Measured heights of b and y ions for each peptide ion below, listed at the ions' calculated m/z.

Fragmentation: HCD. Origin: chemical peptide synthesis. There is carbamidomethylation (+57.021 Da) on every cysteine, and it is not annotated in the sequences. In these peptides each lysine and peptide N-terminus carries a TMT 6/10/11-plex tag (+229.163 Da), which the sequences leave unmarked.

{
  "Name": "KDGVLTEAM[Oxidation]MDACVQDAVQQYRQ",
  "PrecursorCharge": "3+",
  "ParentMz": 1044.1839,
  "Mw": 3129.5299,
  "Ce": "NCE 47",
  "mz": [1272.756, 1234.617, 1201.719, 1135.549, 1072.677, 1007.490, 971.629, 892.464, 858.545, 833.433, 821.426, 759.477, 722.358, 710.400, 702.455, 636.882, 601.363, 594.299, 587.428, 536.842, 486.318, 466.241, 429.776, 380.242, 351.731, 303.178, 294.218, 147.076],
  "abundance": [7, 4, 12, 9, 6, 16, 19, 50, 33, 4, 10, 36, 16, 4, 51, 46, 97, 20, 15, 54, 80, 23, 92, 66, 100, 12, 8, 19],
  "ion": ["b8", "y10", "b7", "y9", "b6", "y8", "b5", "y7", "b4", "b11^2", "y6", "b3", "y5", "b9^2", "b2", "b8^2", "b7^2", "y4", "b1", "b6^2", "b5^2", "y3", "b4^2", "b3^2", "b2^2", "y2", "b1^2", "y1"]
}

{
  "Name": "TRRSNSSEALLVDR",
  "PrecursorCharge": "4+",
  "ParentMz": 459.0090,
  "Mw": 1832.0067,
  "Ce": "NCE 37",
  "mz": [815.462, 722.907, 686.420, 666.365, 615.382, 609.823, 574.305, 552.288, 509.783, 502.298, 495.267, 466.267, 444.579, 422.751, 406.884, 389.214, 383.205, 340.191, 311.181, 290.146, 251.653, 175.119],
  "abundance": [1, 2, 5, 16, 14, 52, 100, 10, 7, 64, 1, 2, 1, 2, 18, 59, 32, 4, 2, 18, 2, 46],
  "ion": ["y7", "b11^2", "y6", "b10^2", "y5", "b9^2", "b8^2", "y10^2", "b7^2", "y4", "y9^2", "b6^2", "b10^3", "b5^2", "b9^3", "y3", "b8^3", "b7^3", "b6^3", "y2", "y4^2", "y1"]
}

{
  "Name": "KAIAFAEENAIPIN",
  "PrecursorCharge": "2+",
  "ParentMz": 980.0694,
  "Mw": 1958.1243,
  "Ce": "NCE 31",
  "mz": [1503.857, 1189.734, 1060.692, 989.655, 842.586, 808.974, 771.549, 752.432, 716.914, 659.892, 658.465, 595.371, 587.428, 456.282, 343.198, 246.145, 133.061],
  "abundance": [1, 1, 1, 2, 2, 18, 3, 100, 60, 17, 2, 8, 3, 3, 64, 6, 2],
  "ion": ["b10", "b7", "b6", "b5", "b4", "b11^2", "b3", "b10^2", "b9^2", "b8^2", "b2", "b7^2", "b1", "y4", "y3", "y2", "y1"]
}

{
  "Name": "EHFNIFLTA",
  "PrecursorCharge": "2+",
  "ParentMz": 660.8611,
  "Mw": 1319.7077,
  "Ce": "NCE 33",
  "mz": [1130.620, 1017.536, 870.467, 757.383, 643.340, 616.337, 565.813, 509.271, 496.272, 435.737, 379.195, 304.187, 191.103],
  "abundance": [2, 10, 13, 13, 5, 2, 3, 32, 6, 100, 99, 1, 11],
  "ion": ["b7", "b6", "b5", "b4", "b3", "b8^2", "b7^2", "b6^2", "b2", "b5^2", "b4^2", "y3", "y2"]
}

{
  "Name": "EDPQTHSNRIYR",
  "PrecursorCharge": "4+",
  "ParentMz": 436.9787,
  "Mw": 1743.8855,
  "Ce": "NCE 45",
  "mz": [699.351, 587.807, 571.292, 523.778, 474.240, 473.254, 451.266, 404.725, 361.209, 359.213, 338.182, 315.839, 175.119],
  "abundance": [2, 2, 6, 5, 100, 11, 8, 12, 2, 33, 10, 2, 30],
  "ion": ["b4", "y9^2", "b3", "y8^2", "b2", "y7^2", "y3", "y6^2", "y5^2", "b1", "y2", "y7^3", "y1"]
}

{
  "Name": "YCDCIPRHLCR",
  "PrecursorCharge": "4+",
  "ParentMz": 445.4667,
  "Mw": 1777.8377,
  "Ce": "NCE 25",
  "mz": [828.322, 668.291, 666.313, 613.798, 597.784, 585.293, 556.284, 553.264, 476.269, 448.234, 444.544, 419.727, 393.234, 371.200, 335.150, 280.154, 224.620, 175.119],
  "abundance": [18, 14, 3, 9, 1, 2, 15, 6, 14, 3, 1, 100, 6, 5, 4, 4, 1, 3],
  "ion": ["b4", "b3", "b8^2", "y9^2", "b7^2", "y4", "y8^2", "b2", "y7^2", "y3", "b8^3", "y6^2", "b1", "y5^2", "y2", "y6^3", "y3^2", "y1"]
}